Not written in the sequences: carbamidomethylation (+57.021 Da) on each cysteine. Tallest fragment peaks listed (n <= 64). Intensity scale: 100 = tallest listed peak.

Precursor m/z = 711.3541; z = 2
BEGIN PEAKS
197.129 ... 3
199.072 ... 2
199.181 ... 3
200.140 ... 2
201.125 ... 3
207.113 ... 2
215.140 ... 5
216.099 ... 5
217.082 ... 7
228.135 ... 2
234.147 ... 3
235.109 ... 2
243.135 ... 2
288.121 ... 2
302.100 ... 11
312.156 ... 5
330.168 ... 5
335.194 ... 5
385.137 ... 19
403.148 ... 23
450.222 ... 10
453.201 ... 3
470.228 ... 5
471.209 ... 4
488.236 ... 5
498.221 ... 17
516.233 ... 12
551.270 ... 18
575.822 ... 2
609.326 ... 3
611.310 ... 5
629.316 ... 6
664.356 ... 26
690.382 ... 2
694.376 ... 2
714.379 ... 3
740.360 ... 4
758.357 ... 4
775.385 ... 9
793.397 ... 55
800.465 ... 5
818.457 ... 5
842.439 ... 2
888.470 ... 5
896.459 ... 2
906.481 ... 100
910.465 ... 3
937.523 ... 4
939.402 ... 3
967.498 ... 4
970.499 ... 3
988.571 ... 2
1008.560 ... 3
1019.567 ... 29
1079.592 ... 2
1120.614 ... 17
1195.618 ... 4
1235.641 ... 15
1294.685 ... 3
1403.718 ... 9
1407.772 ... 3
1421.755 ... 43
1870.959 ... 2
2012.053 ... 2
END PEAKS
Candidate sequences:
1. DADTLLELTDTSK | confident
Formula: C59H100N14O26; Calculated monoisotopic mass: 1420.6933 Da; Precursor error: +0.2 ppm; Intensity explained: 74%; Bond coverage: 10 of 12; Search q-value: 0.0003; From protein: Pantothenate synthetase (panC, A0A7H8U9A4); Position in protein: 247-259; Organism: Enterobacter cloacae; Precursor neutral mass: 1420.694 Da; Residues whose order the peaks leave open: D1-A2, S12-K13
Fragment annotation:
- 197.129: int TL-H2O
- 199.072: int DT-H2O
- 215.140: int TL
- 217.082: int DT
- 234.147: y2+
- 243.135: int LE
- 288.121: int ADT
- 302.100: b3+
- 312.156: int DTL-H2O
- 330.168: int DTL
- 335.194: y3+
- 385.137: b4-H2O+
- 403.148: b4+
- 450.222: y4+
- 488.236: a5+
- 498.221: b5-H2O+
- 516.233: b5+
- 551.270: y5+
- 611.310: b6-H2O+
- 629.316: b6+
- 664.356: y6+
- 758.357: b7+
- 775.385: y7-H2O+
- 793.397: y7+
- 888.470: y8-H2O+
- 906.481: y8+
- 1019.567: y9+
- 1120.614: y10+
- 1235.641: y11+

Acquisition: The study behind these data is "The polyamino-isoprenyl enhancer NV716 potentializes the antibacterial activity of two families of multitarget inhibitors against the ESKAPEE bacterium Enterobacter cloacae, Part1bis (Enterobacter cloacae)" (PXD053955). Sample from Enterobacter cloacae. The sample: strain: ATCC 23355; material: cell lysate; extract: streptavidin enrichment of click-labelled proteins. The proteins had been digested by trypsin. For these measurements the instrument was Q Exactive Plus. Note that fragments of known charge are reported as if singly charged.